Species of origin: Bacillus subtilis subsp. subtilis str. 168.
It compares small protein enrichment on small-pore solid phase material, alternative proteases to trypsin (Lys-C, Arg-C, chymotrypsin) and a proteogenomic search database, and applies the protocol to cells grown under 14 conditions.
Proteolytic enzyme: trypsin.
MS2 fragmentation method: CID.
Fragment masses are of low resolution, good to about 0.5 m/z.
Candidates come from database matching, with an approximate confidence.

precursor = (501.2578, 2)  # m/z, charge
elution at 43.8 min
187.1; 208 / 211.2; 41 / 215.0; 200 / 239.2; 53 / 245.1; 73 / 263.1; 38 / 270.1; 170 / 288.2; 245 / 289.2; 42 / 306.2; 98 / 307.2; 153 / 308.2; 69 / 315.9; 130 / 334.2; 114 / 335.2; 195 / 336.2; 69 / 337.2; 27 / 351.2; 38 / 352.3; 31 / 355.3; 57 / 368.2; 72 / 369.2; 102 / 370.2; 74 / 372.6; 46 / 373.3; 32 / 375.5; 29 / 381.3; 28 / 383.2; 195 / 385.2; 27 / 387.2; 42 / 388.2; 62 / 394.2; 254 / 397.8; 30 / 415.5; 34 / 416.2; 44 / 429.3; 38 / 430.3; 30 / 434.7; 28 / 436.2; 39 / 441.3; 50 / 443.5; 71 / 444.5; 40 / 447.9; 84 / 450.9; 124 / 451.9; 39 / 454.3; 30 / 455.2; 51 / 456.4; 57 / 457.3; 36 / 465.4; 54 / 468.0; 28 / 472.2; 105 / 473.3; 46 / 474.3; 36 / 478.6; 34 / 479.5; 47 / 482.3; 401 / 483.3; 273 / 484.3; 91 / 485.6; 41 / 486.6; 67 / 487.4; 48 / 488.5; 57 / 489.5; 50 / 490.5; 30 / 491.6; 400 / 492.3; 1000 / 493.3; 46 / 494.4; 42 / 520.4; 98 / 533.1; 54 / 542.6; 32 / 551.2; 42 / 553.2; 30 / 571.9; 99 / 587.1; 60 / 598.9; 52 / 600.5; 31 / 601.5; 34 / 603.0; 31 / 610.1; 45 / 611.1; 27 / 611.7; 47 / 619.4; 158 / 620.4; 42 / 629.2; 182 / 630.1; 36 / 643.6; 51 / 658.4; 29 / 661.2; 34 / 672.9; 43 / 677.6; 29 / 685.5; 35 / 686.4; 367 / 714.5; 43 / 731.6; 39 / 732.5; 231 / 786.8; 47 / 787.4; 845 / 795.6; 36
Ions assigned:
| m/z | ion |
|---|---|
| 270.1 | y3+ +GGH |
| 383.2 | y4+ +L |
| 482.3 | y5+ +V |
| 629.2 | y6+ +F |
| 686.4 | y7+ +G |
| 787.4 | y8+ +T |
| 394.2 | y8++ |
| 215.0 | b2+ +DV |
| 373.3 | b4+ +TG |
| 520.4 | b5+ +F |
| 619.4 | b6+ +V |
| 732.5 | b7+ +L |
| 355.3 | b4-H2O+ |
| 187.1 | a2+ |
| 288.2 | a3+ |
| 492.3 | parent-H2O++ |
| 620.4 | b6+ iso1 |
| 630.1 | y6+ iso1 |
Proposed peptide: DVTGFVLGGH
Match probability: 99%
PTMs: none | Precursor error: +3.2 ppm | Bond coverage: 6 of 9 | Protein's organism: Bacillus subtilis | Peptide ends: one end was not made by the enzyme | Order not fixed by the main ion series: D1-V2, G8-H10